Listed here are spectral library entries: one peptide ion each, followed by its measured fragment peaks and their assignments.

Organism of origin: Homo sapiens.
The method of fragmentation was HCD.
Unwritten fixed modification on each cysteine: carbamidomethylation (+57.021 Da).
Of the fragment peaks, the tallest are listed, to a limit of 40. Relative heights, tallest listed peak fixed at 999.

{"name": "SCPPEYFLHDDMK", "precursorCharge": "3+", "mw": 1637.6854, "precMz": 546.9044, "mz_array": [120.081, 129.102, 130.087, 136.076, 144.081, 147.113, 159.092, 175.119, 199.108, 201.123, 213.033, 220.075, 226.117, 248.070, 262.151, 278.153, 285.134, 288.204, 325.185, 361.220, 450.761, 490.263, 503.208, 508.208, 513.268, 544.725, 553.732, 557.744, 589.330, 633.745, 634.249, 645.269, 647.794, 696.318, 702.409, 747.364, 803.458, 900.516, 920.520, 1068.475], "intensity_array": [559, 742, 182, 398, 234, 347, 252, 357, 237, 246, 324, 181, 321, 408, 175, 522, 232, 190, 275, 393, 175, 780, 177, 169, 198, 177, 164, 406, 999, 164, 178, 195, 364, 859, 464, 492, 228, 309, 188, 190], "assignment": ["F immonium", "y1-18", "y1-17", "Y immonium", "", "y1", "", "", "", "", "", "a2", "", "b2", "", "y2", "", "", "", "", "", "", "", "y4", "", "", "", "", "", "", "", "y5", "y10^2", "y11^2", "", "", "", "", "", "y8"]}
Conf.: almost certain

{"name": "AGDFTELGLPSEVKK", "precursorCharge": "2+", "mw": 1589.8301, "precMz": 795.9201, "mz_array": [120.081, 129.102, 147.113, 244.093, 249.123, 275.208, 314.135, 346.141, 363.166, 374.277, 391.161, 413.203, 456.174, 474.197, 492.208, 541.299, 583.309, 585.231, 603.241, 621.252, 668.337, 668.842, 669.401, 674.381, 674.880, 687.404, 716.324, 734.339, 773.345, 786.923, 787.412, 791.357, 800.490, 857.510, 886.429, 904.439, 970.594, 1081.636, 1099.638, 1200.683], "intensity_array": [255, 168, 97, 367, 64, 188, 96, 55, 204, 126, 60, 182, 58, 123, 98, 133, 86, 57, 186, 149, 70, 72, 58, 58, 62, 989, 67, 75, 65, 81, 77, 104, 195, 999, 76, 121, 575, 52, 380, 340], "assignment": ["F immonium", "y1-18", "y1", "b3", "internal-FT", "y2", "internal-PSE", "", "a4", "y3", "b4", "internal-PSEV", "", "b5-18", "b5", "internal-PSEVK", "", "", "b6-18", "b6", "", "", "", "y12^2", "y12^2 13C", "y6", "b7-18", "b7", "b8-18", "precursor-18^2", "precursor-17^2", "b8", "y7", "y8", "b9-18", "b9", "y9", "y10-18", "y10", "y11"]}
Conf.: almost certain